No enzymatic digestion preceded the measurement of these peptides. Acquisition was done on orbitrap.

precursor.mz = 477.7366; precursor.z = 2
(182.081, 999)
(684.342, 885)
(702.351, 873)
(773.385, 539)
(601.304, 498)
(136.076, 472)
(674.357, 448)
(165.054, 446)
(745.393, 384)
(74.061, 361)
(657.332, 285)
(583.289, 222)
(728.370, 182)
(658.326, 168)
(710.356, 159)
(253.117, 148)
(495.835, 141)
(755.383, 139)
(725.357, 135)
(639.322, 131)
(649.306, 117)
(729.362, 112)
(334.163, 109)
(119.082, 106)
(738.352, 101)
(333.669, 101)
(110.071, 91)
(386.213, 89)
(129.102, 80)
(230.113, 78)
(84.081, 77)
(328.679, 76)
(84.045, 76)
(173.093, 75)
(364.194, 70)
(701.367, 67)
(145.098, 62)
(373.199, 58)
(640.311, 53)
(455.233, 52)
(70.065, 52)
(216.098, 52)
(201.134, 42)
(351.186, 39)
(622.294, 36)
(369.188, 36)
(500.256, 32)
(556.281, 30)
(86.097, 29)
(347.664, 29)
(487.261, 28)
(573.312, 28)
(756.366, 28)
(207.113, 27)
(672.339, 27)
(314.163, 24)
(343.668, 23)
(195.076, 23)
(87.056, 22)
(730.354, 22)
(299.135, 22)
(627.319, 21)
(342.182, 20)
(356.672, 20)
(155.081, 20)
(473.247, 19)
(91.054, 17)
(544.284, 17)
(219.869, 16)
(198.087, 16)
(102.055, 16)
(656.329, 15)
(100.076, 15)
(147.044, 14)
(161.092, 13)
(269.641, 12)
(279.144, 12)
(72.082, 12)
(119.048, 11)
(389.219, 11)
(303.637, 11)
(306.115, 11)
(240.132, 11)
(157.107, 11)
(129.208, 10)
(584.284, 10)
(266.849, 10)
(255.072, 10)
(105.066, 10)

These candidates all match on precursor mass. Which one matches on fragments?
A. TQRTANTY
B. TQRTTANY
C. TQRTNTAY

The answer is C. Matched b and y ions by option: 7 for A, 6 for B and 9 for C.

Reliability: almost certain
Fragment ions: 74.061 a1, 84.045 imm(Q-17), 87.056 imm(N), 136.076 imm(Y), 145.098 int. TA-28, 155.081 int. TA-18, 173.093 int. TA, 182.081 y1, 198.087 int. TN-18, 216.098 int. TN, 230.113 b2, 253.117 y2, 369.188 b3-17, 386.213 b3, 473.247 int. RTNT, 487.261 b4, 500.256 int. QRTN, 573.312 a5, 583.289 b5-18, 601.304 b5, 674.357 a6, 684.342 b6-18, 702.351 b6, 725.357 y6, 745.393 a7, 755.383 b7-18, 756.366 b7-17, 773.385 b7